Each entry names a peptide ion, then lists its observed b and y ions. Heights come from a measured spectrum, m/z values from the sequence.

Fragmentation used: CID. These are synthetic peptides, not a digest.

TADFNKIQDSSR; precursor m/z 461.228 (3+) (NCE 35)
173.092; 806 [b_2] / 175.095; 52 [y_3++] / 175.119; 52 [y_1] / 232.609; 5 [y_4++] / 262.151; 36 [y_2]
288.119; 428 [b_3] / 296.638; 71 [y_5++] / 339.166; 16 [b_6++] / 349.183; 285 [y_3] / 353.180; 82 [y_6++]
395.708; 91 [b_7++] / 417.227; 99 [y_7++] / 435.187; 116 [b_4] / 464.210; 25 [y_4] / 474.249; 627 [y_8++]
517.251; 36 [b_9++] / 547.783; 999 [y_9++] / 592.269; 391 [y_5] / 677.325; 108 [b_6] / 705.353; 75 [y_6]
790.409; 57 [b_7] / 833.448; 12 [y_7] / 918.468; 4 [b_8] / 947.490; 3 [y_8]

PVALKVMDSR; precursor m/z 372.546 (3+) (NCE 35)
131.579; 1 [y_2++] / 175.119; 8 [y_1] / 189.093; 1 [y_3++] / 197.128; 103 [b_2] / 254.613; 19 [y_4++]
255.176; 19 [b_5++] / 262.151; 440 [y_2] / 268.166; 47 [b_3] / 304.147; 133 [y_5++] / 304.710; 133 [b_6++]
377.178; 56 [y_3] / 381.250; 52 [b_4] / 424.737; 36 [y_7++] / 427.744; 104 [b_8++] / 460.255; 999 [y_8++]
471.260; 2 [b_9++] / 508.218; 187 [y_4] / 509.345; 309 [b_5] / 509.789; 309 [y_9++] / 607.287; 103 [y_5]
608.413; 31 [b_6] / 735.382; 19 [y_6] / 739.453; 1 [b_7] / 848.466; 2 [y_7]

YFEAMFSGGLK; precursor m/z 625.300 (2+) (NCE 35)
231.140; 3 [y_5++] / 260.197; 47 [y_2] / 311.139; 395 [b_2] / 317.218; 23 [y_3] / 370.194; 19 [y_7++]
374.240; 115 [y_4] / 405.713; 7 [y_8++] / 440.182; 220 [b_3] / 461.272; 222 [y_5] / 470.234; 20 [y_9++]
511.219; 234 [b_4] / 543.768; 45 [y_10++] / 608.340; 584 [y_6] / 642.259; 111 [b_5] / 739.381; 451 [y_7]
789.328; 121 [b_6] / 810.418; 507 [y_8] / 876.360; 69 [b_7] / 933.381; 25 [b_8] / 939.460; 999 [y_9]
990.403; 87 [b_9] / 1086.529; 63 [y_10] / 1103.487; 98 [b_10]

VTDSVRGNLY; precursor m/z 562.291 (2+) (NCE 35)
182.081; 246 [y_1] / 201.123; 158 [b_2] / 295.165; 268 [y_2] / 316.150; 57 [b_3] / 358.190; 30 [b_7++]
361.203; 10 [y_6++] / 403.182; 58 [b_4] / 404.719; 35 [y_7++] / 409.208; 18 [y_3] / 415.212; 71 [b_8++]
462.233; 416 [y_8++] / 466.230; 97 [y_4] / 471.754; 999 [b_9++] / 502.251; 83 [b_5] / 512.757; 120 [y_9++]
622.331; 282 [y_5] / 658.352; 211 [b_6] / 715.373; 33 [b_7] / 721.399; 142 [y_6] / 808.431; 188 [y_7]
829.416; 357 [b_8] / 923.458; 784 [y_8] / 942.500; 579 [b_9] / 1024.506; 69 [y_9]

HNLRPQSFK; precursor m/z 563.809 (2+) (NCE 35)
252.109; 439 [b_2] / 255.140; 10 [y_4++] / 261.151; 22 [b_4++] / 294.181; 142 [y_2] / 365.193; 59 [b_3]
373.706; 66 [b_6++] / 381.213; 175 [y_3] / 417.222; 269 [b_7++] / 438.259; 61 [y_7++] / 490.757; 975 [b_8++]
495.280; 999 [y_8++] / 509.272; 273 [y_4] / 521.294; 741 [b_4] / 606.325; 601 [y_5] / 618.347; 69 [b_5]
746.406; 284 [b_6] / 762.426; 327 [y_6] / 833.438; 189 [b_7] / 875.510; 839 [y_7] / 980.506; 572 [b_8]
989.553; 730 [y_8]

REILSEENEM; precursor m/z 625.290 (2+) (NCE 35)
279.101; 28 [y_2] / 286.151; 30 [b_2] / 300.179; 1 [b_5++] / 393.144; 58 [y_3] / 399.235; 113 [b_3]
429.222; 10 [b_7++] / 486.243; 49 [b_8++] / 512.319; 355 [b_4] / 522.186; 64 [y_4] / 550.765; 999 [b_9++]
599.351; 157 [b_5] / 651.229; 54 [y_5] / 728.394; 165 [b_6] / 738.261; 155 [y_6] / 851.345; 80 [y_7]
857.436; 179 [b_7] / 964.429; 16 [y_8] / 971.479; 132 [b_8] / 1100.522; 192 [b_9]

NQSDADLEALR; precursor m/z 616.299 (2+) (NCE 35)
175.119; 15 [y_1] / 243.109; 268 [b_2] / 288.203; 65 [y_2] / 301.187; 9 [y_5++] / 330.141; 53 [b_3]
359.240; 191 [y_3] / 394.219; 5 [y_7++] / 445.168; 59 [b_4] / 488.283; 190 [y_4] / 495.249; 13 [y_9++]
516.205; 75 [b_5] / 559.278; 91 [y_10++] / 601.367; 138 [y_5] / 631.232; 38 [b_6] / 716.394; 190 [y_6]
744.316; 48 [b_7] / 787.431; 186 [y_7] / 873.358; 56 [b_8] / 902.458; 257 [y_8] / 944.396; 33 [b_9]
989.490; 999 [y_9] / 1057.480; 55 [b_10] / 1117.548; 5 [y_10]

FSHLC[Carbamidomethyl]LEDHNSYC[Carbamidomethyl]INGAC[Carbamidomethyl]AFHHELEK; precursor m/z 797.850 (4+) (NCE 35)
235.108; 10 [b_2] / 276.155; 54 [y_2] / 313.828; 8 [y_7+++] / 323.144; 42 [b_5++] / 337.507; 27 [y_8+++]
372.167; 102 [b_3] / 380.503; 31 [b_9+++] / 389.239; 74 [y_3] / 396.704; 44 [y_6++] / 414.529; 35 [y_10+++]
418.517; 52 [b_10+++] / 444.208; 40 [b_7++] / 447.528; 32 [b_11+++] / 471.551; 32 [y_12+++] / 485.251; 88 [b_4]
501.721; 54 [b_8++] / 509.245; 43 [y_13+++] / 518.282; 75 [y_4] / 555.226; 58 [b_13+++] / 562.589; 19 [y_14+++]
570.251; 175 [b_9++] / 585.772; 122 [y_9++] / 627.272; 249 [b_10++] / 645.281; 37 [b_5] / 649.801; 181 [y_11++]
649.942; 181 [b_16+++] / 655.341; 184 [y_5] / 673.621; 67 [b_17+++] / 683.968; 90 [y_17+++] / 706.822; 303 [y_12++]
729.655; 351 [y_18+++] / 750.644; 103 [b_19+++] / 752.320; 274 [b_12++] / 758.365; 175 [b_6] / 763.364; 257 [y_13++]
767.997; 629 [y_19+++] / 792.400; 37 [y_6] / 811.011; 72 [y_20+++] / 832.335; 150 [b_13++] / 843.380; 458 [y_14++]
845.353; 172 [b_21+++] / 848.706; 289 [y_21+++] / 887.408; 131 [b_7] / 888.877; 146 [b_14++] / 891.039; 164 [b_22+++]
924.911; 493 [y_15++] / 934.053; 406 [b_23+++] / 939.744; 999 [y_23+++] / 945.898; 109 [b_15++] / 968.427; 567 [y_16++]
971.748; 101 [b_24+++] / 974.409; 36 [b_16++] / 985.430; 295 [y_24+++] / 1002.435; 235 [b_8] / 1010.505; 181 [y_8]
1014.441; 12 [y_25+++] / 1025.449; 438 [y_17++] / 1093.978; 68 [y_18++] / 1139.494; 62 [b_9] / 1170.536; 112 [y_9]
1198.996; 65 [b_20++] / 1216.013; 30 [y_20++] / 1241.573; 47 [y_10] / 1253.537; 8 [b_10] / 1267.525; 49 [b_21++]
1298.595; 28 [y_11] / 1336.055; 37 [b_22++] / 1340.569; 165 [b_11] / 1352.571; 39 [y_22++] / 1412.638; 31 [y_12]
1477.642; 3 [y_24++] / 1503.632; 10 [b_12] / 1525.722; 15 [y_13]

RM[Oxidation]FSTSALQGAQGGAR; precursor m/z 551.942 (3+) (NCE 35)
175.119; 53 [y_1] / 226.110; 32 [b_3++] / 246.156; 73 [y_2] / 280.151; 9 [y_6++] / 303.178; 129 [y_3]
304.144; 26 [b_2] / 308.662; 47 [y_7++] / 320.150; 19 [b_5++] / 360.199; 438 [y_4] / 363.666; 80 [b_6++]
372.691; 350 [y_8++] / 399.184; 171 [b_7++] / 429.233; 140 [y_9++] / 451.212; 69 [b_3] / 455.726; 753 [b_8++]
488.258; 387 [y_5] / 508.268; 180 [y_11++] / 519.755; 598 [b_9++] / 538.244; 107 [b_4] / 558.791; 16 [y_12++]
559.295; 237 [y_6] / 583.785; 235 [b_11++] / 602.307; 60 [y_13++] / 616.316; 999 [y_7] / 639.292; 155 [b_5]
647.814; 747 [b_12++] / 675.842; 54 [y_14++] / 676.325; 244 [b_13++] / 704.836; 127 [b_14++] / 726.324; 149 [b_6]
740.354; 152 [b_15++] / 744.375; 374 [y_8] / 749.359; 50 [y_15++] / 797.361; 403 [b_7] / 857.459; 58 [y_9]
910.445; 140 [b_8] / 928.496; 45 [y_10] / 1015.528; 8 [y_11] / 1038.504; 33 [b_9] / 1095.525; 7 [b_10]
1166.562; 9 [b_11]

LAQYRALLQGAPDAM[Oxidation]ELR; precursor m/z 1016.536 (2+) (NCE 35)
288.203; 37 [y_2] / 313.187; 3 [b_3] / 417.246; 10 [y_3] / 476.250; 5 [b_4] / 488.232; 1 [y_9++]
529.311; 6 [b_9++] / 552.261; 1 [y_10++] / 564.281; 6 [y_4] / 593.341; 3 [b_11++] / 632.352; 40 [b_5]
635.318; 301 [y_5] / 665.345; 1 [y_12++] / 699.380; 2 [b_13++] / 700.864; 5 [y_13++] / 703.389; 15 [b_6]
734.899; 4 [b_14++] / 750.345; 7 [y_6] / 778.914; 4 [y_14++] / 808.417; 6 [b_15++] / 816.473; 32 [b_7]
847.398; 52 [y_7] / 860.446; 7 [y_15++] / 872.938; 2 [b_16++] / 918.435; 18 [y_8] / 924.475; 3 [y_16++]
929.480; 56 [b_17++] / 929.557; 56 [b_8] / 1057.615; 72 [b_9] / 1103.515; 16 [y_10] / 1114.637; 28 [b_10]
1185.674; 174 [b_11] / 1216.599; 25 [y_11] / 1282.727; 9 [b_12] / 1329.683; 13 [y_12] / 1397.754; 999 [b_13]
1400.720; 42 [y_13] / 1468.791; 26 [b_14] / 1556.821; 1 [y_14] / 1615.826; 6 [b_15] / 1719.885; 1 [y_15]
1744.869; 61 [b_16] / 1857.953; 29 [b_17] / 1918.980; 1 [y_17]

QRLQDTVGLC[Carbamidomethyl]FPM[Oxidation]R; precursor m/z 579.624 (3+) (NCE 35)
175.119; 29 [y_1] / 210.107; 12 [y_3++] / 283.641; 39 [y_4++] / 285.167; 17 [b_2] / 321.172; 13 [b_5++]
322.154; 23 [y_2] / 363.657; 281 [y_5++] / 371.696; 73 [b_6++] / 398.251; 82 [b_3] / 419.207; 550 [y_3]
420.199; 248 [y_6++] / 421.230; 292 [b_7++] / 448.710; 495 [y_7++] / 449.741; 218 [b_8++] / 498.244; 122 [y_8++]
506.283; 492 [b_9++] / 526.310; 81 [b_4] / 548.768; 38 [y_9++] / 566.276; 664 [y_4] / 586.298; 24 [b_10++]
606.281; 17 [y_10++] / 641.337; 76 [b_5] / 659.832; 403 [b_11++] / 670.310; 19 [y_11++] / 708.359; 25 [b_12++]
726.306; 999 [y_5] / 742.384; 137 [b_6] / 781.876; 231 [b_13++] / 839.390; 103 [y_6] / 841.453; 372 [b_7]
896.412; 537 [y_7] / 898.474; 245 [b_8] / 995.480; 29 [y_8] / 1011.558; 114 [b_9] / 1096.528; 7 [y_9]
1171.589; 29 [b_10] / 1211.555; 2 [y_10] / 1318.657; 12 [b_11]

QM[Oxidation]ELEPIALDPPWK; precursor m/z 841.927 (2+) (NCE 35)
276.101; 23 [b_2] / 333.192; 30 [y_2] / 405.144; 21 [b_3] / 413.727; 18 [y_7++] / 430.245; 37 [y_3]
470.269; 20 [y_8++] / 518.228; 53 [b_4] / 527.298; 949 [y_4] / 583.316; 38 [y_10++] / 642.325; 155 [y_5]
647.271; 173 [b_5] / 704.380; 58 [y_12++] / 755.409; 139 [y_6] / 777.897; 111 [y_13++] / 826.446; 319 [y_7]
857.407; 54 [b_7] / 928.444; 48 [b_8] / 939.530; 29 [y_8] / 1036.583; 999 [y_9] / 1041.529; 67 [b_9]
1156.555; 287 [b_10] / 1165.625; 180 [y_10] / 1253.608; 12 [b_11] / 1278.709; 61 [y_11] / 1350.661; 21 [b_12]
1407.752; 75 [y_12] / 1536.740; 171 [b_13] / 1554.787; 39 [y_13]

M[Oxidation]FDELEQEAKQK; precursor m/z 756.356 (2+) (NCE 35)
275.171; 232 [y_2] / 295.111; 428 [b_2] / 366.206; 39 [y_6++] / 403.266; 176 [y_3] / 410.138; 536 [b_3]
474.303; 680 [y_4] / 487.269; 150 [y_8++] / 539.181; 646 [b_4] / 551.791; 446 [y_9++] / 603.346; 537 [y_5]
609.304; 971 [y_10++] / 619.274; 214 [b_10++] / 652.265; 381 [b_5] / 682.838; 500 [y_11++] / 683.303; 381 [b_11++]
731.405; 839 [y_6] / 781.307; 295 [b_6] / 860.447; 776 [y_7] / 909.366; 230 [b_7] / 973.531; 843 [y_8]
1038.408; 283 [b_8] / 1102.574; 999 [y_9] / 1109.446; 379 [b_9] / 1217.601; 618 [y_10] / 1237.541; 286 [b_10]
1364.669; 130 [y_11] / 1365.599; 244 [b_11]

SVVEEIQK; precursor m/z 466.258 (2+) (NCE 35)
147.113; 45 [y_1] / 187.108; 780 [b_2] / 259.153; 4 [y_4++] / 275.171; 12 [y_2] / 286.176; 131 [b_3]
373.208; 198 [y_6++] / 388.255; 12 [y_3] / 415.219; 54 [b_4] / 422.742; 7 [y_7++] / 517.298; 107 [y_4]
544.261; 12 [b_5] / 646.341; 393 [y_5] / 657.345; 37 [b_6] / 745.409; 999 [y_6] / 785.404; 153 [b_7]
844.477; 1 [y_7]